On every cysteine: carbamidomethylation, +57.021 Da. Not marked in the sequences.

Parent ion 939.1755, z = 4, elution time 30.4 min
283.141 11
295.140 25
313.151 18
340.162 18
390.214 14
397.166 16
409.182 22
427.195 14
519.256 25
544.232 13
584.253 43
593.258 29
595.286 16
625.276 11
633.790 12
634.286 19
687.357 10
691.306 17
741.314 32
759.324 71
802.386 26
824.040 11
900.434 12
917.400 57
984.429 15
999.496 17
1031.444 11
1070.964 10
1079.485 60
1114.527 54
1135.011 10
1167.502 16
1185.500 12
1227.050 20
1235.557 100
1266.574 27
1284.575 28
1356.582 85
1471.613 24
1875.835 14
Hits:
#1 MQHFSQPQNSVPSQPANPAHVDPNNNPEGDEGWK, 90%
Mods: none
Elemental formula: C160H233N49O55S
Theoretical neutral mass: 3752.6662 Da
Mass error: +1.8 ppm
Taxon: Toxoplasma gondii
Fragment assignments: 390.214 -> y3; 519.256 -> y4; 634.286 -> y5; 691.306 -> y6; 917.400 -> y8; 1031.444 -> y9; 1356.582 -> y12; 1471.613 -> y13; 1875.835 -> y17; 1079.485 -> y20++; 1235.557 -> y23++; 824.040 -> y23+++; 397.166 -> b3; 544.232 -> b4; 759.324 -> b6; 984.429 -> b8; 1185.500 -> b10; 593.258 -> b10++; 1284.575 -> b11; 1070.964 -> y20-NH3++; 1135.011 -> y21-NH3++; 1227.050 -> y23-NH3++; 741.314 -> b6-H2O; 1167.502 -> b10-H2O; 584.253 -> b10-H2O++; 1266.574 -> b11-H2O; 633.790 -> b11-H2O++; 283.141 -> int. PAN; 295.140 -> int. SQP-H2O; 313.151 -> int. SQP; 340.162 -> int. PQN; 427.195 -> int. PQNS; 595.286 -> int. PSQPAN

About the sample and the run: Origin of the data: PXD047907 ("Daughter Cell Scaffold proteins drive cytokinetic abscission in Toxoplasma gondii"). Taxonomy: Toxoplasma gondii GT1. Conditions of this sample: material: tachyzoites. Proteolysis: trypsin. Mass spectrometer: Q Exactive.